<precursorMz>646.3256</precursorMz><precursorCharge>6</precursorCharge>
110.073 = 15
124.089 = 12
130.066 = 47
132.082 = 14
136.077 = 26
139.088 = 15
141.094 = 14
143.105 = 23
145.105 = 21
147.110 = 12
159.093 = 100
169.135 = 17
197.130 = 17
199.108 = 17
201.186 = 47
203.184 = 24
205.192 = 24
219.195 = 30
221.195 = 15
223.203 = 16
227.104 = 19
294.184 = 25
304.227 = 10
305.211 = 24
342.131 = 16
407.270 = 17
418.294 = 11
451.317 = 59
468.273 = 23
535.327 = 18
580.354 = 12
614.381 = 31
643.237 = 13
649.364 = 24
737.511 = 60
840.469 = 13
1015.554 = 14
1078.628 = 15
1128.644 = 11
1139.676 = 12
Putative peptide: (+304.21)-K(+304.21)PEDWDEEMDGEWEPPVIQNPEYK(+304.21)
P(correct): 60%
Could also be: other (confidence 40%)
Assigned peaks: 136.077 = Imm-Y; 159.093 = Imm-W; 305.211 = cleaved tag; 342.131 = PED internal; 451.317 = y_1; 614.381 = y_2; 643.237 = PEDWD internal; 649.364 = PPVIQN internal; 737.511 = b_1; 840.469 = y_4; 1078.628 = b_4

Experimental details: Sample organism: Felis catus. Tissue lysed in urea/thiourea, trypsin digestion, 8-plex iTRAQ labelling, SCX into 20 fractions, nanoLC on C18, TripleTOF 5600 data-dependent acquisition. The sample: time: 7 days post-infection. Protein cleavage by trypsin. Spectra were acquired on TripleTOF 5600.